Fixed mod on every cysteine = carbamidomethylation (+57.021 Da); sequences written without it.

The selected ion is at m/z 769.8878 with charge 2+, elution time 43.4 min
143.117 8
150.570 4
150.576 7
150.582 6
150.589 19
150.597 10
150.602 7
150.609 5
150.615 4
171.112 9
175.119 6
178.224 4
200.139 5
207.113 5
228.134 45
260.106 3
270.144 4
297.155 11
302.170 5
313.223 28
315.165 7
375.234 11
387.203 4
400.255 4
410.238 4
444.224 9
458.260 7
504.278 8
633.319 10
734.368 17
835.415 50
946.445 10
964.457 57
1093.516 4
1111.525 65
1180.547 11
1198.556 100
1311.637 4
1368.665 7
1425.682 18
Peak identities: y1+ 175.12, y3+ 375.23, y4+ 504.28, y5+ 633.32, y6+ 734.37, y7+ 835.42, y8+ 964.46, y9+ 1111.53, y10+ 1198.56, y11+ 1311.64, y12+ 1368.67, y13+ 1425.68, b2+ 171.11, b3+ 228.13, y8-H2O+ 946.45, y9-H2O+ 1093.52, y10-H2O+ 1180.55, b5-H2O+ 410.24, a2+ 143.12, a3+ 200.14, internal-GGLS 315.17
Plausible peptides:
#1 IGGLSFETTEESLR (prob. 99%)
Mods: none | Chemical formula: C66H107N17O25 | Intensity explained: 76% | Bonds covered: 12 of 13 | Protein's organism: Homo sapiens | Precursor neutral mass: 1537.761 Da

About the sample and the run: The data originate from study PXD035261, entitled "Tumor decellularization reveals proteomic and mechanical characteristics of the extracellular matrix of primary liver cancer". Derived from Homo sapiens. Digestion was done with trypsin. MS2 spectra: HCD, acquired on Orbitrap Fusion Lumos.